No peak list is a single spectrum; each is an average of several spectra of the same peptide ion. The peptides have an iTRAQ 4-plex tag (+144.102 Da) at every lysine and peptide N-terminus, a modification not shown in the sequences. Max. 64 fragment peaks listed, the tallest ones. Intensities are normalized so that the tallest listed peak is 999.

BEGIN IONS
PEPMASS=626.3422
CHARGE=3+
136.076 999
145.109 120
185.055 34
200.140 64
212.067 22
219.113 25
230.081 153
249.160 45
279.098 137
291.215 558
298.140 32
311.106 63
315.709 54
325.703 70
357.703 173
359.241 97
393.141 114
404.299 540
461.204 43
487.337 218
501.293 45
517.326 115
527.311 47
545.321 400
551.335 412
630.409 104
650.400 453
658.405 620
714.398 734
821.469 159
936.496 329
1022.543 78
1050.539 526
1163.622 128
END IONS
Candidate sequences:
- LTWIYDNIYM[+15.9949]IK (99%)
Modified residues: oxidation on M10; Molecular formula: C84[13C]6H137N17[15N]2O22S; Calculated mass: 1876.0048 Da; Bonds covered: 10 of 11; Residues whose order the peaks leave open: L1-T2
Annotation:
mz,ion
136.08,imm. Y
145.11,intact tag
230.08,internal-DN
279.10,internal-YD
291.22,y1
311.11,internal-YM[+15.9949]
325.70,y4-CH4SO^2
357.70,y4^2
359.24,b2
393.14,internal-YDN
404.30,y2
487.34,y3-CH4SO
517.33,a3
527.31,b3-H2O
545.32,b3
551.34,y3
630.41,a4
650.40,y4-CH4SO
658.41,b4
714.40,y4
821.47,b5
936.50,b6
1022.54,a7
1050.54,b7
1163.62,b8

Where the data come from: The specimen is from Plasmodium falciparum. Peptides were fragmented with HCD.